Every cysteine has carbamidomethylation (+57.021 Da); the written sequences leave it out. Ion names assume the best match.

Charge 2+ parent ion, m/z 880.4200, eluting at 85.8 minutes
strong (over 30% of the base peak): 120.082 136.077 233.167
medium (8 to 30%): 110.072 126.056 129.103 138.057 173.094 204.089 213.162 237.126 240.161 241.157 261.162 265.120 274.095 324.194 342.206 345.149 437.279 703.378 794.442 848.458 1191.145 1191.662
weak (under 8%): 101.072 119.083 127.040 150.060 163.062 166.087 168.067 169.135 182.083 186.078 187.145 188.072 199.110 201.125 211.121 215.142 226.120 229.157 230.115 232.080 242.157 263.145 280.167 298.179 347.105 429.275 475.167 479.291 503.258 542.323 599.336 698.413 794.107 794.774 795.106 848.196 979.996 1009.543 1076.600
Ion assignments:
imm. Y 136.077
y2 345.149
a2 213.162
b2 241.157
b3 342.206
b3-H2O 324.194
b4-H2O 437.279
y1 182.083
int(CAD) 347.105
b5 542.323
imm. Q 101.072
b7 698.413
int(QCAD) 475.167
Rank 1: (+26)-TLTISGVQCADAATYY
Posterior probability: 40%
Neutral mass: 1758.825 Da

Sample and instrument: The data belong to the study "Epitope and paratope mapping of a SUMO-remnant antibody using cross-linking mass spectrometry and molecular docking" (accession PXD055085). Source species: Oryctolagus sp. 'Rabbit_OD'. The study characterises a rabbit SUMO-remnant antibody that enriches peptides carrying the NQTGG remnant. It uses de novo sequencing of the antibody after digestion with different proteases, and cross-linking of the antibody with NQTGG-containing peptides, to map the paratope and key residues in the complementarity-determining regions. Protein digestion was performed with chymotrypsin.